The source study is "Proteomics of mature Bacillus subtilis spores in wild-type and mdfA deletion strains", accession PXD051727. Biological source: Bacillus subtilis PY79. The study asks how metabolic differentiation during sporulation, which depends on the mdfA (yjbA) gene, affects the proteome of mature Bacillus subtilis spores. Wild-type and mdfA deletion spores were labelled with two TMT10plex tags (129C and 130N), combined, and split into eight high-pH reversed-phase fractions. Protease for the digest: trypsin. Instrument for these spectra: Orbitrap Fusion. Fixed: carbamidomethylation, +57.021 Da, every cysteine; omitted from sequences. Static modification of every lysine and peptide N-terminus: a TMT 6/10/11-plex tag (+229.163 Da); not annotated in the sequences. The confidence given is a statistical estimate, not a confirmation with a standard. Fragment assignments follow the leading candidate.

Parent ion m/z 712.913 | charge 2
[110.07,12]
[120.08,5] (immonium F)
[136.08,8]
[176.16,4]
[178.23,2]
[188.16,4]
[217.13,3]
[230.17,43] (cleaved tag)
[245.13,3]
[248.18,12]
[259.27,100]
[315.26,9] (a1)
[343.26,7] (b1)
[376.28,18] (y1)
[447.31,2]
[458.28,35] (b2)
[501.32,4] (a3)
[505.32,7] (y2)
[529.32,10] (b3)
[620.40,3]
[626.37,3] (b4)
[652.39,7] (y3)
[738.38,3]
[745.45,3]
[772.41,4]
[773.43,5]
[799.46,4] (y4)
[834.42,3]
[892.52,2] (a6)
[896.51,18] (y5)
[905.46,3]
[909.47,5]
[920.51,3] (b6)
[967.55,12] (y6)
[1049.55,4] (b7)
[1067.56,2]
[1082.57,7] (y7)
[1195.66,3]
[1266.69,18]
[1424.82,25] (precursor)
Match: IDAPFFEK
Reliability: 99%
Elemental formula: C63[13C]8H107N11[15N]2O17
Monoisotopic mass: 1423.8117 Da
Intensity explained: 52%
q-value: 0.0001
Protein: Stress response protein YhaX (yhaX, O07539)
Stretches of unproven order: none